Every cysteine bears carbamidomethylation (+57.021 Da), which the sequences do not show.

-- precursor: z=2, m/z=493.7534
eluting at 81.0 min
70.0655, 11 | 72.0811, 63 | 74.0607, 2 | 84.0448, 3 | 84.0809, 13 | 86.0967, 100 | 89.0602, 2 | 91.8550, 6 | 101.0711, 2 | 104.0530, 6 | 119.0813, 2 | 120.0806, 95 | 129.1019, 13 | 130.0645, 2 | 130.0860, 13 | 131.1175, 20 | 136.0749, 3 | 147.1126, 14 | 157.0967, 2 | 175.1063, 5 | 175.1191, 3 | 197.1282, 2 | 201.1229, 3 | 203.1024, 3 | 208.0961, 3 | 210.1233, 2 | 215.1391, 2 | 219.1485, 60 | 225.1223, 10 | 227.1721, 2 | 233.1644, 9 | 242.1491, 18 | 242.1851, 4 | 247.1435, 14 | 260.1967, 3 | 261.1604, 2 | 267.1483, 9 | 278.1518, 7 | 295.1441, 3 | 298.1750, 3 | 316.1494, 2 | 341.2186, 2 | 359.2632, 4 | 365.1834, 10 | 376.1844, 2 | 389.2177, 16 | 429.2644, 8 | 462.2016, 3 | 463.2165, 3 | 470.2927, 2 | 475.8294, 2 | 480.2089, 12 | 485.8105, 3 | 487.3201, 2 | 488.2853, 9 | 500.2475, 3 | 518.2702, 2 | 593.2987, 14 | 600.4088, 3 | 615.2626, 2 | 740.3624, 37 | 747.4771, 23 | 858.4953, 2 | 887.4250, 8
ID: VFFLDSMK (confidence 99%)
Formula: C47H71N9O12S
Mass error: -2.1 ppm
Backbone bonds with an ion: 7 of 7
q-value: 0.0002
Protein match: U3 small nucleolar RNA-associated protein 12 (DIP2, Q12220)
Species: Saccharomyces cerevisiae
Precursor neutral mass: 985.492 Da
Order taken from the database: none
Annotated peaks:
imm. V 72.0811
imm. K-NH3 84.0809
imm. L/I 86.0967
imm. M 104.0530
imm. F 120.0806
y1-H2O 129.1019
y1-NH3 130.0860
y1 147.1126
a2 219.1485
internal FL-CO 233.1644
b2 247.1435
internal FL 261.1604
internal FF-CO 267.1483
y2 278.1518
internal FF 295.1441
internal LDS 316.1494
y3 365.1834
internal FLD 376.1844
y4-H2O 462.2016
internal FLDS 463.2165
y4 480.2089
y5 593.2987
y6 740.3624
y7 887.4250

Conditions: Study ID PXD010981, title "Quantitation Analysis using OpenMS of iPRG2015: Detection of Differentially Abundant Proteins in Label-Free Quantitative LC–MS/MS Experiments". Biological source: Saccharomyces cerevisiae. Experimental condition: strain: S288c (ATCC 204508); material: tryptic digest of whole cells with spiked-in protein digests; spike-in mixture: sample 1. Digestion of the proteins employed trypsin. The measurements used Q Exactive as the mass spectrometer and HCD for fragmentation.